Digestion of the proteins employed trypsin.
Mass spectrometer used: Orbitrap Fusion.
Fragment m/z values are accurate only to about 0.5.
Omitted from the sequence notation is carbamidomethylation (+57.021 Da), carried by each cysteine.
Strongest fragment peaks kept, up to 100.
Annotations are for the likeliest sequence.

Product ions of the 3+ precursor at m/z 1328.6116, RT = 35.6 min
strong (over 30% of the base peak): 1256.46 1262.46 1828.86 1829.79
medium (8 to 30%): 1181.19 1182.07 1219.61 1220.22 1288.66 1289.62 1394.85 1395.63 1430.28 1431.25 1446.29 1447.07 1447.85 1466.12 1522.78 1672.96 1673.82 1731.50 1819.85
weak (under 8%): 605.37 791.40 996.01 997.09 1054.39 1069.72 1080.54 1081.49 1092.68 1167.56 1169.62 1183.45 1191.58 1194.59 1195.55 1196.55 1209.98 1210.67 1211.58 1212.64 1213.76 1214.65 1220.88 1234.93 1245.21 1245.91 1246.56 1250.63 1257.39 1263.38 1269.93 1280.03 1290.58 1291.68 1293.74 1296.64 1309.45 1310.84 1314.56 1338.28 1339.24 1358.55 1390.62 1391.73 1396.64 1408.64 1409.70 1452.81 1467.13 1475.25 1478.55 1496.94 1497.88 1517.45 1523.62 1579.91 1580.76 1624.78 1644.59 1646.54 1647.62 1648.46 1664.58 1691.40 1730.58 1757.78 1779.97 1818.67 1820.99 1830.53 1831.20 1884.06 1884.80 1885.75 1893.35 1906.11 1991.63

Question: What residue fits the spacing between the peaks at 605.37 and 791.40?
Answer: Measured gap 186.03 versus residue mass 186.08: a match to tryptophan (W).

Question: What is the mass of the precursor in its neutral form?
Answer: The expression (m/z − 1.00728) × 3 evaluates to 3982.813 Da.

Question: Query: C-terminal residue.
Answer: R (arginine).

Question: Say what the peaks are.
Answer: y5 605.37, y6 +W 791.40, y8 +CE 1080.54, y9 +N 1194.59, y12 +ECY 1646.54, y14 +GD 1818.67, y16^2+ +TA 996.01, y19^2+ +PCI 1181.19, y20^2+ +K 1245.21, y21^2+ +S 1288.66, y22^2+ +V 1338.28, y23^2+ +L 1394.85, y24^2+ +A 1430.28, y25^2+ +A 1466.12, y27^2+ +DL 1579.91, y29^2+ +GE 1672.96, y32^3+ +PVD 1219.61, b12 1196.55, b14 +LV 1408.64, b23^2+ 1169.62, y8 isotope 1081.49, y9 isotope 1195.55, b14 isotope 1409.70, y12 isotope 1647.62

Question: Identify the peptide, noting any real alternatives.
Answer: TVQPVDGEDLAALVSKPCITAGDECYNCEWSTELR [99%]

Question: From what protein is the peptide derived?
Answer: Selenate reductase subunit YgfK (B2M23_18870, A0AAC9QXC5), residues 82 to 116; number of other genes with the same peptide: 2.

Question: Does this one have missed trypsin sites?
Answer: Zero missed sites.

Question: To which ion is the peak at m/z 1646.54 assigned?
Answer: The signal at m/z 1646.54 corresponds to y12, namely the last 12 residues (ECYNCEWSTELR), charge 1+.